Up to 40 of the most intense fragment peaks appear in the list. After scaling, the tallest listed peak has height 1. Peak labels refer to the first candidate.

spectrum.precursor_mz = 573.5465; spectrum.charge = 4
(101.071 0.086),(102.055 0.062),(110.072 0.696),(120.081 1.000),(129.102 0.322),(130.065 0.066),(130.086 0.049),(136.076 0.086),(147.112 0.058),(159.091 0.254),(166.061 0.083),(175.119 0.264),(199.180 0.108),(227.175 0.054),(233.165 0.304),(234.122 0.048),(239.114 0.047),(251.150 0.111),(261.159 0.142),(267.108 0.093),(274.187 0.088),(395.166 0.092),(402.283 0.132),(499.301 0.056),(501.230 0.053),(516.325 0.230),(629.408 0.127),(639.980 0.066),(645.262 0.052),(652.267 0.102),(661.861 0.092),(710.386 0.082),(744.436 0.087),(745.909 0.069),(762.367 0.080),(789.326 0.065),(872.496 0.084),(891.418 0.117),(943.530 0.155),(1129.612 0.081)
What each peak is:
120.081: imm. F
110.072: imm. H
233.165: a2
175.119: y1
159.091: imm. W
516.325: y4
943.530: y8
261.159: b2
402.283: y3
629.408: y5
251.150: internal IH
199.180: internal LI-CO
267.108: internal HE
395.166: internal HEQ
274.187: y2
744.436: y6
101.071: imm. Q
872.496: y7
1129.612: y9
639.980: y15 3+
102.055: imm. E
499.301: y4-NH3
227.175: internal LI
239.114: internal HE-CO
Leading candidate: FLIHEQQEHWAQDLNKVR (0.99)
Modified residues: none
Molecular formula: C103H155N31O29
Share of listed intensity explained: 76%
Bond coverage: 11 of 17
Organism: Homo sapiens

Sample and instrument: This sample is of Homo sapiens origin. Sample details: material: peripheral blood mononuclear cells; treatment: inflammatory stimulation; extract: cytoplasmic protein fraction; method: Q Exactive, shotgun LC-MS/MS. Peptides were generated by digestion with trypsin. For these spectra the fragmentation method was HCD.